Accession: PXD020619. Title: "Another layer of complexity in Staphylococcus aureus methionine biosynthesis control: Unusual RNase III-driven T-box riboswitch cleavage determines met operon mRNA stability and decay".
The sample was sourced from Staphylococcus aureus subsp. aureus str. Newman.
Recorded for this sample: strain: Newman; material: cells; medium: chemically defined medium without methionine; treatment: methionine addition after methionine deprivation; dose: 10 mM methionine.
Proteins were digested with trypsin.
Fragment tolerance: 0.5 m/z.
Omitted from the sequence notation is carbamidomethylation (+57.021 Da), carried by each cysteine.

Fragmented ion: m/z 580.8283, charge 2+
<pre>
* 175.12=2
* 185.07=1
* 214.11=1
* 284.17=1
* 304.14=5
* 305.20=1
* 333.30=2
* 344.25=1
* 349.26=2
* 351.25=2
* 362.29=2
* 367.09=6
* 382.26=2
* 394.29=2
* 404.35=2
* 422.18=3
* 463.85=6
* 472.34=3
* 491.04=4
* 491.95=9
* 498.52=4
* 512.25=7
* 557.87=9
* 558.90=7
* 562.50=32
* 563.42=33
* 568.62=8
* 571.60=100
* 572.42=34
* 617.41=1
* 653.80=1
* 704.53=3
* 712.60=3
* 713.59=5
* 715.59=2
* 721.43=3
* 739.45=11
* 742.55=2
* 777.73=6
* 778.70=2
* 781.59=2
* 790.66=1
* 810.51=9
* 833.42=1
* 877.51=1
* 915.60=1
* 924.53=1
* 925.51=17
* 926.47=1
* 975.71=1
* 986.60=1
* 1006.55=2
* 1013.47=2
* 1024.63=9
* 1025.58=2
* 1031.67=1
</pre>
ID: K[Label:13C(6)15N(2)]VDAPSGTLEK[Label:13C(6)15N(2)], probability 99%
PTMs: a heavy SILAC label on K1 and a heavy SILAC label on K11
Chemical formula: C37[13C]12H85N9[15N]4O18
Monoisotopic mass: 1159.6420 Da
Error: +0.1 ppm
Cleavages seen: 6 of 10
Residues whose order the peaks leave open: P5-G7, T8-L9, E10-K11
Ions assigned:
m/z 284.17: y2+
m/z 351.25: b3+
m/z 422.18: b4+
m/z 498.52: y4+
m/z 571.60: parent-H2O++
m/z 721.43: y7-H2O+
m/z 739.45: y7+
m/z 810.51: y8+
m/z 877.51: b9+
m/z 925.51: y9+
m/z 926.47: y9+ isotope
m/z 1024.63: y10+
m/z 1025.58: y10+ isotope